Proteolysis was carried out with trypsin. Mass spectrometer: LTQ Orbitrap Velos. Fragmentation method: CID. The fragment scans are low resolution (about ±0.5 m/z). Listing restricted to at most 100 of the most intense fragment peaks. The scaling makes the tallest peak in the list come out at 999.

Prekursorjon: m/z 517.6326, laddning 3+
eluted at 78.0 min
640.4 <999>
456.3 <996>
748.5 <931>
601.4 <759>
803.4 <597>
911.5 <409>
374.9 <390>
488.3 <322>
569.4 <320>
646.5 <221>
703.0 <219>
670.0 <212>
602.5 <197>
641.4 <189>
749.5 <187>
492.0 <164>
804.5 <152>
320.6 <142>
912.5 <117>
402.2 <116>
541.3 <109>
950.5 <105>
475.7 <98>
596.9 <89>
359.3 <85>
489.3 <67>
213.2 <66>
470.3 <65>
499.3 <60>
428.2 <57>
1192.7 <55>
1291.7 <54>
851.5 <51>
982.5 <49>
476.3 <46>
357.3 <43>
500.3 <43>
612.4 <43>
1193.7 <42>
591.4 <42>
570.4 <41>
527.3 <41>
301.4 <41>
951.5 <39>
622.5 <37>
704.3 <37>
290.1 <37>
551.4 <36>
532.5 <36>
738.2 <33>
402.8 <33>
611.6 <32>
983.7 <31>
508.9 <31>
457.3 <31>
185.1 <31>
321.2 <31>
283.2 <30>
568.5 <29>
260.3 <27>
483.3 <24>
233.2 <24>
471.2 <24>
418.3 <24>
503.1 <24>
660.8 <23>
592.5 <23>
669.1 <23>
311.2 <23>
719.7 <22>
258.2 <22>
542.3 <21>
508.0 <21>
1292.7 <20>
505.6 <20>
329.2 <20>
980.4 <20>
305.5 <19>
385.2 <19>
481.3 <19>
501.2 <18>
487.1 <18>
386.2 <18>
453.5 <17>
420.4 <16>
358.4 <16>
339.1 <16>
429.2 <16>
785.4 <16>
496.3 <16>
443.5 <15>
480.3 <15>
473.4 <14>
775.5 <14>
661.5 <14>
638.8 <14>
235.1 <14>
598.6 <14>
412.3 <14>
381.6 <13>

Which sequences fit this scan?
IVGAEVAYFIEVLK
Assignment confidence: almost certain, 99%
Lower-ranked matches: none

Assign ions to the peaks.
y2 = 260.3, y3 = 359.3, y4 = 488.3, y5 = 601.4, y6 = 748.5, y6++ = 374.9, y7 = 911.5, y7++ = 456.3, y8 = 982.5, y8++ = 492.0, y12++ = 670.0, b2 = 213.2, b6 = 569.4, b7 = 640.4, b7++ = 320.6, b8 = 803.4, b8++ = 402.2, b9 = 950.5, b9++ = 475.7, b11 = 1192.7, b12 = 1291.7, b12++ = 646.5, b13++ = 703.0, b6-H2O = 551.4, a2 = 185.1, y9++ or a6 = 541.3, b11++ or y10-H2O++ = 596.9, y4 isotope = 489.3, b6 isotope = 570.4, y5 isotope = 602.5, y6 isotope = 749.5, b8 isotope = 804.5, y7 isotope = 912.5, b9 isotope = 951.5, y8 isotope = 983.7, b11 isotope = 1193.7, b12 isotope = 1292.7

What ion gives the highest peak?
The signal at m/z 640.4 is annotated b7: the first 7 residues (IVGAEVA), charge 1+.